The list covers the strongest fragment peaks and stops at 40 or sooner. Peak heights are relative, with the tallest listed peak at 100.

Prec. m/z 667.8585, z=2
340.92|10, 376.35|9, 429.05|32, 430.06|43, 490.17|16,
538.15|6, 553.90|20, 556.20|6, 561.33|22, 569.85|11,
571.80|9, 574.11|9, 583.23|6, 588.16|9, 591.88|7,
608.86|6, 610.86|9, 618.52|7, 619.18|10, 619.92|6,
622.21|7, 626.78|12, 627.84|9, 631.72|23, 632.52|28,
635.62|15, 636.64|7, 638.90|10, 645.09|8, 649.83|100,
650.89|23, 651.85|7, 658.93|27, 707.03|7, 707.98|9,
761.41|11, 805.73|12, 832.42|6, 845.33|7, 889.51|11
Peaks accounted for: 376.35 y1, 490.17 y2, 556.20 b7-H2O, 561.33 y3, 574.11 b7 or y10-H2O²⁺, 632.52 y4, 658.93 parent-H2O²⁺, 761.41 y5, 832.42 y6, 845.33 b10, 889.51 y7
Best hit: IGSTSGAEAANK[TMT6plex]
Probability: 0.99
Molecular formula: C52[13C]4H96N15[15N]O21; Precursor error: -1.2 ppm; Share of listed intensity explained: 26%; From protein: Dual E2 ubiquitin-conjugating enzyme/E3 ubiquitin-protein ligase BIRC6 (BIRC6, Q9NR09); Precursor neutral mass: 1333.702 Da

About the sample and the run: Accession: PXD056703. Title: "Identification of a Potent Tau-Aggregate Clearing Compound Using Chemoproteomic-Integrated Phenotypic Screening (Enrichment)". Origin (species): Homo sapiens. Experimental condition: strain: SH-SY5Y; material: cell lysate; extract: streptavidin enrichment of probe-labelled proteins. Protein cleavage by trypsin. Acquired on Orbitrap Fusion Lumos with CID. Fragment m/z values are accurate only to about 0.5.